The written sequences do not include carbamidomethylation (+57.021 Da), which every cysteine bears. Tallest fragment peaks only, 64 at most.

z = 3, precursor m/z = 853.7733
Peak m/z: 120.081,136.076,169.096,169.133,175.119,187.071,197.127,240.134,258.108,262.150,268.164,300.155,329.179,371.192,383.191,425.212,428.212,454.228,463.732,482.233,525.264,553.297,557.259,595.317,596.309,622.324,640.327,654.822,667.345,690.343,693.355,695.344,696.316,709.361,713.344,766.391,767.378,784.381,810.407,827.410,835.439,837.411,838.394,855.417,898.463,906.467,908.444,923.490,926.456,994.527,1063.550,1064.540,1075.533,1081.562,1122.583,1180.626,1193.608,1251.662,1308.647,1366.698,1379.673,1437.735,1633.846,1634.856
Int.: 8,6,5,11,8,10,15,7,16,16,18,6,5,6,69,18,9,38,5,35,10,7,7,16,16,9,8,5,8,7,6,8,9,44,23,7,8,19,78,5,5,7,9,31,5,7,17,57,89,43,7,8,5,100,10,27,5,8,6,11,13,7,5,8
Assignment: QELGEGVAAAPVADAVSALTNLGYSR
Assignment confidence: 99%
Modifications: none
Theoretical neutral mass: 2558.2976 Da
Precursor error: +0.2 ppm
Explained intensity: 89%
Bonds covered: 22 of 25
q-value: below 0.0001
Order not shown by the fragments: Q1-E2, G6-V7, P11-V12
Identified fragments: immonium Y at 136.076 | AP internal at 169.096 | PV-CO internal at 169.133 | y1 at 175.119 | GE internal at 187.071 | PV internal at 197.127 | AAP internal at 240.134 | b2 at 258.108 | y2 at 262.150 | APV internal at 268.164 | ELG internal at 300.155 | LTN internal at 329.179 | b3 at 371.192 | PVAD internal at 383.191 | y3 at 425.212 | b4 at 428.212 | PVADA internal at 454.228 | y4 at 482.233 | PVADAV internal at 553.297 | b5 at 557.259 | y5 at 595.317 | b7-NH3 at 696.316 | y6 at 709.361 | b7 at 713.344 | b8 at 784.381 | y7 at 810.407 | b9-H2O at 837.411 | b9-NH3 at 838.394 | b9 at 855.417 | a10 at 898.463 | y8-NH3 at 906.467 | b10-H2O at 908.444 | y8 at 923.490 | b10 at 926.456 | y9 at 994.527 | y10-H2O at 1063.550 | y10-NH3 at 1064.540 | y10 at 1081.562 | b12 at 1122.583 | y11 at 1180.626 | b13 at 1193.608 | y12 at 1251.662 | b14 at 1308.647 | y13 at 1366.698 | b15 at 1379.673 | y14 at 1437.735 | y16 at 1633.846 | y16 M+1 at 1634.856

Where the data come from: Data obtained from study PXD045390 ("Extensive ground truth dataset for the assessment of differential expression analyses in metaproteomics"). A ground-truth metaproteomics dataset built to benchmark statistical methods for differential protein abundance. Six microbes were grown in biological quadruplicate under one or two conditions (temperature, light, medium, or closely related strains) and their peptides were mixed at defined ratios into three background matrices (mouse feces, sterile corn root, gnotobiotic mouse feces), giving 13 mixes of different complexity in quadruplicate; pure cultures were also measured. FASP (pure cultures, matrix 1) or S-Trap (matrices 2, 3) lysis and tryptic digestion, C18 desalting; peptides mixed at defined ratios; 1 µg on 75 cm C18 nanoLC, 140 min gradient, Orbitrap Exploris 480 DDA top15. For digestion, trypsin was used. Note that the data were acquired on Orbitrap Exploris 480 with HCD fragmentation.